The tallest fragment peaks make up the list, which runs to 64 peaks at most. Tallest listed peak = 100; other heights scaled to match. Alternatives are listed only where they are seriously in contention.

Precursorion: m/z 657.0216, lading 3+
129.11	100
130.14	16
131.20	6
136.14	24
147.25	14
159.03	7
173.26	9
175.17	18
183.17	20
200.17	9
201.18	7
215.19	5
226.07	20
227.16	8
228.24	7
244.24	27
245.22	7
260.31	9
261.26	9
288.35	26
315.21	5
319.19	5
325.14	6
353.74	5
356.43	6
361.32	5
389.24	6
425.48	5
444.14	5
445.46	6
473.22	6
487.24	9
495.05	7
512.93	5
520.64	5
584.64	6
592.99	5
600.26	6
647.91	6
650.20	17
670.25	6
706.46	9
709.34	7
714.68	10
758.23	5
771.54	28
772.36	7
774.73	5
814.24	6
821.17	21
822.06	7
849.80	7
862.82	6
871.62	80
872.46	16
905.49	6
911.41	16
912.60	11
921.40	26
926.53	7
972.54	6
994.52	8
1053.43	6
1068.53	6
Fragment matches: no assignments
Ranked matches: no reliable match

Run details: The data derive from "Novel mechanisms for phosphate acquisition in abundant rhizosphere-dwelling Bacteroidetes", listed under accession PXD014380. The sample is from Flavobacterium sp. 316. Recorded for this sample: strain: DSM2064 (UW101); treatment: phosphate replete; dose: 1.4 mM KH2PO4; medium: Minimal A medium with glucose. The peptides come from proteins digested with trypsin. Instrument used: Orbitrap Fusion ETD. Fragments were measured at unit resolution, so match them within 0.5 m/z.